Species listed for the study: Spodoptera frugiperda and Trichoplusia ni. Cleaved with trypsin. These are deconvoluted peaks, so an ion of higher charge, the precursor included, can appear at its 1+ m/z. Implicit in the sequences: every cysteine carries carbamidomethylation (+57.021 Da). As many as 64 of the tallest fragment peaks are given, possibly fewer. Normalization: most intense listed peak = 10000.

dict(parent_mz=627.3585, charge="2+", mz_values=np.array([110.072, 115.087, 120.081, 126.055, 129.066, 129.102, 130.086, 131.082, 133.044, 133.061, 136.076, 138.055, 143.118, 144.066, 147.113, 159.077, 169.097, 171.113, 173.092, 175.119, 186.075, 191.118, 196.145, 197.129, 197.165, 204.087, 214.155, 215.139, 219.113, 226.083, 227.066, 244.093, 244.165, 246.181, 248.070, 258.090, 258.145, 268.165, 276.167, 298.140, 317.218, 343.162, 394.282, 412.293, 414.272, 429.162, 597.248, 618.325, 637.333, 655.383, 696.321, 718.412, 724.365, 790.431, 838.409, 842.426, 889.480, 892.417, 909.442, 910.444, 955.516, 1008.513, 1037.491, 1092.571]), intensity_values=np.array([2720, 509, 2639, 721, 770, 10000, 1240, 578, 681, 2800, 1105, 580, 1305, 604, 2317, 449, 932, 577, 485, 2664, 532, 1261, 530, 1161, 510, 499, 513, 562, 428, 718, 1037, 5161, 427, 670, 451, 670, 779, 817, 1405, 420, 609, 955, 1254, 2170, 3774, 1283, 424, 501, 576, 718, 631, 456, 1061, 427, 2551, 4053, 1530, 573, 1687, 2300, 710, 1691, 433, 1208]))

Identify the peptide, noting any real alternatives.
GIKLPESDPAVK
Probability: 0.99
Lower-ranked matches: -

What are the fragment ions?
129.102 → y1-H2O
130.086 → y1-NH3
143.118 → a2
147.113 → y1
171.113 → b2
246.181 → y2
268.165 → PAV internal
317.218 → y3
394.282 → b4-H2O
412.293 → b4
414.272 → y4
429.162 → PESD internal
597.248 → PESDPA internal
842.426 → y8
955.516 → y9

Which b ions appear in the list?
b2 and b4.

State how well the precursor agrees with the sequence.
Since the calculated m/z is 627.3586, the error works out to -0.2 ppm.